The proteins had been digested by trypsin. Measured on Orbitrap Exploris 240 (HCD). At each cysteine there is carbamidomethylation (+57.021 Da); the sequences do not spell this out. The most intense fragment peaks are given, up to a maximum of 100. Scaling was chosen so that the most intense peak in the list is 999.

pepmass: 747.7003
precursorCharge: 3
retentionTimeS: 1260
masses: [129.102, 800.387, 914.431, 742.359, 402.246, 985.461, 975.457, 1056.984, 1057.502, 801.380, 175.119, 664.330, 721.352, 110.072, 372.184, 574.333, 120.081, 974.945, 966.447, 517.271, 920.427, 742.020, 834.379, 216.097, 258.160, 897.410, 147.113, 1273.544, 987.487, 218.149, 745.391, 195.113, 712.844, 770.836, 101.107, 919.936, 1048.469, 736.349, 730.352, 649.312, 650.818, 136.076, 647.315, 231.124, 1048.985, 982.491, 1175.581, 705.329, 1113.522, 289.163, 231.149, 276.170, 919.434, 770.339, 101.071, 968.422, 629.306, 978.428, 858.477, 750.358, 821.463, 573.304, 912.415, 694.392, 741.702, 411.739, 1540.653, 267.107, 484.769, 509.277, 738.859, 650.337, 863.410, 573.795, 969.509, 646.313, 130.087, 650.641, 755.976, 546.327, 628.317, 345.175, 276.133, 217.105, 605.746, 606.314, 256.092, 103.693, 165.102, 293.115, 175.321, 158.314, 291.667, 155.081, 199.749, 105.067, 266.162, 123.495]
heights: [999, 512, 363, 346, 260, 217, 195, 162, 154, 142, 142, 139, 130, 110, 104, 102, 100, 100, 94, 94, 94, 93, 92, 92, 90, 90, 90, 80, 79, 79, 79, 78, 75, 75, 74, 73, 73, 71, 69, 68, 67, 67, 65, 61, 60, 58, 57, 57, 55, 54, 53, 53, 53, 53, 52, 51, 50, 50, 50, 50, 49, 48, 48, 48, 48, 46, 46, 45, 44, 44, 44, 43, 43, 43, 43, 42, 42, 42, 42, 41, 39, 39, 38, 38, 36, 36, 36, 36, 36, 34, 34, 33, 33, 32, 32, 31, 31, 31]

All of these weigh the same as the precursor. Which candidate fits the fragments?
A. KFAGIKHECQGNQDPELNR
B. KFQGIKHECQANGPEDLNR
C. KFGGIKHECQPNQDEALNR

The answer is B. Series b and y, matched ions: 9 for A, 21 for B and 6 for C.

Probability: 99%
Peak labels: imm(Q) 101.071, a1 101.107, imm(H) 110.072, imm(F) 120.081, int(GP) 155.081, y1 175.119, b2-H2O 258.160, int(KH) 266.162, int(HE) 267.107, int(FQ) 276.133, b2 276.170, y2 289.163, y6(2+) 372.184, y3 402.246, b7-NH3(2+) 411.739, b8(2+) 484.769, y4 517.271, b5 574.333, y5 646.313, b11(2+) 664.330, b12-NH3(2+) 712.844, b12(2+) 721.352, precursor-H2O(3+) 741.702, precursor-NH3(3+) 742.020, y13(2+) 770.339, y13(2+) iso1 770.836, y7 800.387, b7-H2O 821.463, y14(2+) 834.379, y8-NH3 897.410, y8 914.431, y16(2+) 919.434, y16(2+) iso1 919.936, b16(2+) 920.427, y17-NH3(2+) 974.945, y9 985.461, y18-NH3(2+) 1048.469, y18(2+) 1056.984, y10 1113.522, y11 1273.544